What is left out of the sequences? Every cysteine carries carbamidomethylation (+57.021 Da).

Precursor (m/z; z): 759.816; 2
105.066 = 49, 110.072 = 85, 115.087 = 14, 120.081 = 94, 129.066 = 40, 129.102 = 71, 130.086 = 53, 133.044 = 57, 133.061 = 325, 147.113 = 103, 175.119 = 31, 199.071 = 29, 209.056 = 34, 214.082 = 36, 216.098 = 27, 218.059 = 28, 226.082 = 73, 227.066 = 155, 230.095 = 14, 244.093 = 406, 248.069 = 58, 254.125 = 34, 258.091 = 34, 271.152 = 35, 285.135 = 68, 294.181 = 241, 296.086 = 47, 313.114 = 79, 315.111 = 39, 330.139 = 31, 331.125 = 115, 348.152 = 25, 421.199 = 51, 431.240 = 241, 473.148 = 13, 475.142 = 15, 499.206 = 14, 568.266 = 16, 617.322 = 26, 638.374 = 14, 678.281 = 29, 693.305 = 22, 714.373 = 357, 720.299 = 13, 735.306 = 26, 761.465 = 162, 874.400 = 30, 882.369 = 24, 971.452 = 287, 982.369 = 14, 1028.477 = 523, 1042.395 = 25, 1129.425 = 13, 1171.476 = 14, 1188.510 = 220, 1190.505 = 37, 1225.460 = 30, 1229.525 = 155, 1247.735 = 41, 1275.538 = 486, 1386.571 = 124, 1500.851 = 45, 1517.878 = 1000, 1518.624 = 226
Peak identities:
y(1)	147.113
y(2)	294.181
y(3)	431.240
y(4)	617.322
y(5)	714.373
y(6)	874.400
y(7)	971.452
y(8)	1028.477
y(9)	1188.510
y(10)	1275.538
b(2)	244.093
b(3)	331.125
b(10)	1225.460
y(1)-H2O	129.102
y(1)-NH3	130.086
y(9)-NH3	1171.476
y(11)-NH3	1386.571
y(11)-H2O(2+)	693.305
b(2)-H2O	226.082
b(2)-NH3	227.066
b(3)-H2O	313.114
b(4)-H2O	473.148
a(2)	216.098
prec	1518.624
CG internal	218.059
PC-CO internal	230.095
SC internal	248.069
PC internal	258.091
HF internal	285.135
CGP internal	315.111
PWH internal	421.199
CGPC internal	475.142
PWHF internal	568.266
PCPWH internal	678.281
immonium H	110.072
immonium F	120.081
immonium C(cam)	133.044
Candidates, best first:
1) DQSCGPCPWHFK (confidence 0.99)
Modified residues: only the fixed ones
Monoisotopic mass: 1517.6180 Da
Matched intensity: 66%
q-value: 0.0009
Neutral mass: 1517.617 Da

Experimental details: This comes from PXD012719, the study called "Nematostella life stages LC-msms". The sample derives from Nematostella vectensis. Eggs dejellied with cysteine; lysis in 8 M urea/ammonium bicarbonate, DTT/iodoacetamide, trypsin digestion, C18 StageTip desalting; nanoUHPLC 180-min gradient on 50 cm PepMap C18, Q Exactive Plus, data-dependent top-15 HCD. enzyme=trypsin. These are deconvoluted peaks, so an ion of higher charge, the precursor included, can appear at its 1+ m/z.